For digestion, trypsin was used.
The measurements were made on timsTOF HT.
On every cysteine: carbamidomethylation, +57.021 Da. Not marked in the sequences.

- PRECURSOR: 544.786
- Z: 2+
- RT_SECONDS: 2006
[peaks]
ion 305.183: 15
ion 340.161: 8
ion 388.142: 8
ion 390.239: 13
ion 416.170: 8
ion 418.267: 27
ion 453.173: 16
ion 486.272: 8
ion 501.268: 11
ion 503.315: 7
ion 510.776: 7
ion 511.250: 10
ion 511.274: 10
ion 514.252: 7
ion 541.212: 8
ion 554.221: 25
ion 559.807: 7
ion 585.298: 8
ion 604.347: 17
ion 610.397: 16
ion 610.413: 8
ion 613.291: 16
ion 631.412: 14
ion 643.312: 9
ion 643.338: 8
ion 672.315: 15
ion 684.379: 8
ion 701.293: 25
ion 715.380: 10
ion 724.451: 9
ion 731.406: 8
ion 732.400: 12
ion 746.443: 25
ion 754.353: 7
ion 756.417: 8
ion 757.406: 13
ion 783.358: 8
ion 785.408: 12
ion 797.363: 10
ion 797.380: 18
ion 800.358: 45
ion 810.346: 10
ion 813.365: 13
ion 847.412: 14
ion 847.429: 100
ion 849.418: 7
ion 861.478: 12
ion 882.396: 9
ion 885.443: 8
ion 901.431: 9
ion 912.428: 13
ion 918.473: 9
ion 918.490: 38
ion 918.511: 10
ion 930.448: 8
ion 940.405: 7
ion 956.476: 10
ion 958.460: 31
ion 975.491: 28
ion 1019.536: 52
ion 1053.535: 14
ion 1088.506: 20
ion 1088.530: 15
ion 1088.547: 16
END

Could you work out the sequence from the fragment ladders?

Neutral mass 1087.557 Da (precursor m/z 544.786, 2+).

y series, C-terminal residue first, counted from water plus a proton (19.018):
y? 305.183: +286.165 = a gap (residues unknown)
y? 418.267: +113.084 = L/I
y? 604.347: +186.080 = W
y? 732.400: +128.053 = Q
y? 847.429: +115.029 = D
y? 975.491: +128.062 = Q
From the last y ion up to MH+: 113.07 = L/I

Combined: LQDQWL[gap 286.165]. These steps give only the mass of each gap. I and L are not distinguished.

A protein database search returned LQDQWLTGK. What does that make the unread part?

286.165 Da is TGK, whose residues add up to 286.164.
Peptide mass: 1087.566 Da (calculated).

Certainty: 90%
Interpreted peaks: 305.183 = y3+ | 418.267 = y4+ | 604.347 = y5+ | 732.400 = y6+ | 847.429 = y7+ | 975.491 = y8+ | 885.443 = b7+ | 715.380 = y6-NH3+ | 958.460 = y8-NH3+